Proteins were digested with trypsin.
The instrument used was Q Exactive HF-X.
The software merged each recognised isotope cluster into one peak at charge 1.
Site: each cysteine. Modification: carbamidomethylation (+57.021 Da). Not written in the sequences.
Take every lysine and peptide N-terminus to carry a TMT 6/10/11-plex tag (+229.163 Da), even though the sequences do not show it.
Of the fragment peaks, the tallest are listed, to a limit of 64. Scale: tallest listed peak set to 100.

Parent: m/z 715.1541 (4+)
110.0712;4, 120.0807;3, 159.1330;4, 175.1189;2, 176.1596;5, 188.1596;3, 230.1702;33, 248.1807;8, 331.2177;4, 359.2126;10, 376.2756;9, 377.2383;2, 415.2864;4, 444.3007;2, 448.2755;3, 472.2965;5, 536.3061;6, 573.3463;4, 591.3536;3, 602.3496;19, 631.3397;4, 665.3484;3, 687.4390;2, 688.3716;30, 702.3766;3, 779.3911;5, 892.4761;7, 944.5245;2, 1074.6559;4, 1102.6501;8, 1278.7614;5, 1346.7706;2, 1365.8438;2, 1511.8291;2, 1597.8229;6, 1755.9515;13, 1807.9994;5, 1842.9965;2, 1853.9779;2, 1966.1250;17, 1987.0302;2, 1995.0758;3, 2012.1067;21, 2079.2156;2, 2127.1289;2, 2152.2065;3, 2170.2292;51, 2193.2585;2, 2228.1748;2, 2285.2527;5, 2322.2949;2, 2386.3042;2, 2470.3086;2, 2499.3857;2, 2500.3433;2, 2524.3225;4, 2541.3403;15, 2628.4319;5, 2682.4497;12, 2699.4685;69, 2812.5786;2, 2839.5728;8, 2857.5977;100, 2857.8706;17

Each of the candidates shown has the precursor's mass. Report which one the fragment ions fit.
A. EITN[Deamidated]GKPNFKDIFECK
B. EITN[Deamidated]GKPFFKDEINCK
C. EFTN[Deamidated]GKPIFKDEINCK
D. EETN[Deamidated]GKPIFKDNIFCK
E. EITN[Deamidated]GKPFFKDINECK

E
The number of matched b and y ions is 15 for A, 17 for B, 11 for C, 5 for D and 21 for E.

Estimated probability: 0.99
Marked peaks: imm F (120.0807) | tag ion (230.1702) | a1 (331.2177) | b1 (359.2126) | y1 (376.2756) | a2 (444.3007) | b2 (472.2965) | y2 (536.3061) | b3 (573.3463) | b7-H2O++ (591.3536) | y3 (665.3484) | b4 (688.3716) | y4 (779.3911) | y5 (892.4761) | a6 (1074.6559) | b6 (1102.6501) | b8 (1346.7706) | y8 (1511.8291) | y10 (1755.9515) | b11 (1966.1250) | b12 (2079.2156) | y12-H2O (2152.2065) | y12 (2170.2292) | b13 (2193.2585) | y13 (2285.2527) | b14 (2322.2949) | y14 (2386.3042) | y15 (2499.3857) | precursor (2857.5977)